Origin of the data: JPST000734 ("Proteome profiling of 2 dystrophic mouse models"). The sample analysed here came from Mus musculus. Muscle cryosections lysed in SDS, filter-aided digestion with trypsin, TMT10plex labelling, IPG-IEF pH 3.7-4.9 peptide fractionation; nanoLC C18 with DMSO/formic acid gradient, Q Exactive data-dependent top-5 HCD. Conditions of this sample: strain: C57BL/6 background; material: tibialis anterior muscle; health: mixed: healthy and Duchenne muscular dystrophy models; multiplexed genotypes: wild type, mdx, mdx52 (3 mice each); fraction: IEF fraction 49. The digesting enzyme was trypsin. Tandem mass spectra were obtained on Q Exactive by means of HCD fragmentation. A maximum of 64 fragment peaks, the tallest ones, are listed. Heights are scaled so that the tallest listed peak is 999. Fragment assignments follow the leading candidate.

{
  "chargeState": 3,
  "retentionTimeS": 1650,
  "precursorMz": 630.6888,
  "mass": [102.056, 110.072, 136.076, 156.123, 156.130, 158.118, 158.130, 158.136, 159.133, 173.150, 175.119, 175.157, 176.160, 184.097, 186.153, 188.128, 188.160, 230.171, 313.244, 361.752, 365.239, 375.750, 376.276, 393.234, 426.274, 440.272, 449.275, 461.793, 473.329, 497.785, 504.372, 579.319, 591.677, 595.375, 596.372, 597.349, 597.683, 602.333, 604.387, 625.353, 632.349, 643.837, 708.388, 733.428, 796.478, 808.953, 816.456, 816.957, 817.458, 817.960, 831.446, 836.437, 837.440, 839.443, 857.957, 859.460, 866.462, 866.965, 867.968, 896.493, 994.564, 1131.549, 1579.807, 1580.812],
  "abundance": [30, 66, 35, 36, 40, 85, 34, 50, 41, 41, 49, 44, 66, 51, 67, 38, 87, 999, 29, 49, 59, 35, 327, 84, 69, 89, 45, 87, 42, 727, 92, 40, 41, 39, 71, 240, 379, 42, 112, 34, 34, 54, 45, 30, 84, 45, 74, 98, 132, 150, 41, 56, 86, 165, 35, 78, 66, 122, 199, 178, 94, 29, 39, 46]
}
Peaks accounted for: 376.276 -> y1 +K(+229.16), 604.387 -> y2 +K(+100.02), 733.428 -> y3 +E, 896.493 -> y4 +Y, 393.234 -> b1 +(+229.16)-Y, 375.750 -> b2++ +K(+229.16), 440.272 -> b3++ +E, 994.564 -> b4 +D, 497.785 -> b4++, 579.319 -> b5++ +Y, 643.837 -> b6++ +E, 365.239 -> a1, 602.333 -> internal K(+229.16)ED, 102.056 -> imm. E, 136.076 -> imm. Y, 230.171 -> whole tag
Rank 1: (+229.16)-YK(+229.16)EDYEK(+100.02)K(+229.16) (0.90)
PTMs: a TMT 6/10/11-plex tag on the N-terminus, a TMT 6/10/11-plex tag on K2, succinylation on K7 and a TMT 6/10/11-plex tag on K8 | Elemental formula: C78[13C]12H139N14[15N]3O26 | Mass error: +2.9 ppm | Bond coverage: 7 of 7 | Precursor neutral mass: 1889.045 Da